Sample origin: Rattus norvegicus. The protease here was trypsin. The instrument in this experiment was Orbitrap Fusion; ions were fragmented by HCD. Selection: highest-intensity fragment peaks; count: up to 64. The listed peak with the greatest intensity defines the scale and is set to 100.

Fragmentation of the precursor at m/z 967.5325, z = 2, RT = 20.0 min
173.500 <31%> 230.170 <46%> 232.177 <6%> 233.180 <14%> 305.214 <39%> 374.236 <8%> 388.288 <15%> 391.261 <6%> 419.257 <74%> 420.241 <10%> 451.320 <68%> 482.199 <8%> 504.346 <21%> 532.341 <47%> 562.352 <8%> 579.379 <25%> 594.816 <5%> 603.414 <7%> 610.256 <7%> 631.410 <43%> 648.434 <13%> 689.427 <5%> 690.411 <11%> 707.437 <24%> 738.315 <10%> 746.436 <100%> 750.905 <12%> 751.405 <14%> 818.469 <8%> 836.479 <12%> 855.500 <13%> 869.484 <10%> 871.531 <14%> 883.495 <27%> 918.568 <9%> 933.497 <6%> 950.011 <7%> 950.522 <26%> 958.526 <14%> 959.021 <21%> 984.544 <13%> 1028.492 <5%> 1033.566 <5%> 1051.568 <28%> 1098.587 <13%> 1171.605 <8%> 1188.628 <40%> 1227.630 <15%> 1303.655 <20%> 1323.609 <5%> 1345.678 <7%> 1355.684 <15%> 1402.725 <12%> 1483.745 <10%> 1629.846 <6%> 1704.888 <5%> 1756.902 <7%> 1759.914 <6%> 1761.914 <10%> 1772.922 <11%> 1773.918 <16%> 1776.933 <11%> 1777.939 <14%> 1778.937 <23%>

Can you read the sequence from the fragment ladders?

Precursor at m/z 967.5325 and 2+, hence neutral mass 1933.050 Da.

y series, read from the C-terminus, beginning at water plus a proton (19.018):
y1 451.320: +432.302 = K(+304.21)
y2 579.379: +128.059 = Q
y3 707.437: +128.058 = Q
y4 836.479: +129.042 = E
y5 950.522: +114.043 = N
y6 1051.568: +101.046 = T
y7 1188.628: +137.060 = H
y8 1303.655: +115.027 = D
y9 1402.725: +99.070 = V
MH+ exceeds the last y ion by 531.33, corresponding to a gap that could be A + R, or L/I + N, or Q + V, after taking off the terminal +304.21

b-ion ladder, read starting at the N-terminus, from a single proton (1.007):
b1 419.257: +418.250 = N with the terminal +304.21
b2 532.341: +113.084 = L/I
b3 631.410: +99.069 = V
b4 746.436: +115.026 = D
b5 883.495: +137.059 = H
b6 984.544: +101.049 = T
b7 1098.587: +114.043 = N
b8 1227.630: +129.043 = E
b9 1355.684: +128.054 = Q
b10 1483.745: +128.061 = Q
Step from the last b ion to MH+ less water: 432.30 = K(+304.21)

The spectrum is assigned to [+304.2071]-NIVDHTNEQQK[+304.2071], calculated mass 1933.051 Da. Telling L from I takes more than these masses.

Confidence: very high
Matched peaks:
305.214,cleaved tag
391.261,a1
419.257,b1
451.320,y1
482.199,int(HTNE)
504.346,a2
532.341,b2
562.352,y2-NH3
579.379,y2
594.816,y7 2+
603.414,a3
631.410,b3
689.427,y3-H2O
690.411,y3-NH3
707.437,y3
746.436,b4
818.469,y4-H2O
836.479,y4
855.500,a5
883.495,b5
933.497,y5-NH3
950.522,y5
958.526,prec-H2O 2+
959.021,prec-NH3 2+
984.544,b6
1033.566,y6-H2O
1051.568,y6
1098.587,b7
1171.605,y7-NH3
1188.628,y7
1227.630,b8
1303.655,y8
1355.684,b9
1402.725,y9
1483.745,b10